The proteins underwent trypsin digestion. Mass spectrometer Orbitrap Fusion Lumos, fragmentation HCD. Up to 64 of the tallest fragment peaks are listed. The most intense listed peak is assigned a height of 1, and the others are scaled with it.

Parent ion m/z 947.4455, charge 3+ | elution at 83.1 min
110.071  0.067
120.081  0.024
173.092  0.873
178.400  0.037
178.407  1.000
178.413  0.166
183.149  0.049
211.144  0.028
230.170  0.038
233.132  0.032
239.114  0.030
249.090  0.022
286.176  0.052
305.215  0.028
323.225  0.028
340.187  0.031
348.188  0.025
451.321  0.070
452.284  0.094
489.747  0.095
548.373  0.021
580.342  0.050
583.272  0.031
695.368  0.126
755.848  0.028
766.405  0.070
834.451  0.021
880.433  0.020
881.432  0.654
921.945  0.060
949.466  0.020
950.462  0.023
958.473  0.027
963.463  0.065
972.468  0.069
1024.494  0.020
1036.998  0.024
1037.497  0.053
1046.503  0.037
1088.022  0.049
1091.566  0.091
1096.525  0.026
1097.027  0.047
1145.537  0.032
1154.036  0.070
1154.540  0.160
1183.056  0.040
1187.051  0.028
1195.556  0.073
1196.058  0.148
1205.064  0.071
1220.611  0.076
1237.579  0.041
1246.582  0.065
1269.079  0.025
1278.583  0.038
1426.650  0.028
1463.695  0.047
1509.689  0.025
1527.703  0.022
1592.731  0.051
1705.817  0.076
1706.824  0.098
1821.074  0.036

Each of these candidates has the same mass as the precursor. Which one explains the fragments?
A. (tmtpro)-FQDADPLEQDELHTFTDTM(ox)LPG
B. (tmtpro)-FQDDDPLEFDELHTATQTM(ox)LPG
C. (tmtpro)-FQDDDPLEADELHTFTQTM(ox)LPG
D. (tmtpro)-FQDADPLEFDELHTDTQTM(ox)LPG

A
Matched b and y ions stand at 16 for A, 7 for B, 7 for C and 10 for D.

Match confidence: 0.99
Explained peaks: 173.092 y2 +PG, 286.176 y3 +L, 452.284 b1 +(tmtpro)-F, 580.342 b2 +Q, 695.368 b3 +D, 766.405 b4 +A, 881.432 b5 +D, 1091.566 b7 +PL, 1220.611 b8 +E, 1463.695 b10 +QD, 1592.731 b11 +E, 1705.817 b12 +L, 921.945 b13 2+ +H, 972.468 b14 2+ +T, 1096.525 b16 2+ +FT, 1154.036 b17 2+ +D, 963.463 b14-H2O 2+, 1036.998 b15-H2O 2+, 1037.497 b15-NH3 2+, 1088.022 b16-NH3 2+, 1195.556 b18-H2O 2+, 1196.058 b18-NH3 2+, 1269.079 b19-H2O 2+, 183.149 internal PL-CO, 211.144 internal PL, 239.114 internal HT, 249.090 internal TM(ox), 340.187 internal PLE, 583.272 internal PLEQD, 110.071 imm(H), 120.081 imm(F), 305.215 whole tag, 1097.027 b16 2+ iso1, 1154.540 b17 2+ iso1, 1706.824 b12 iso1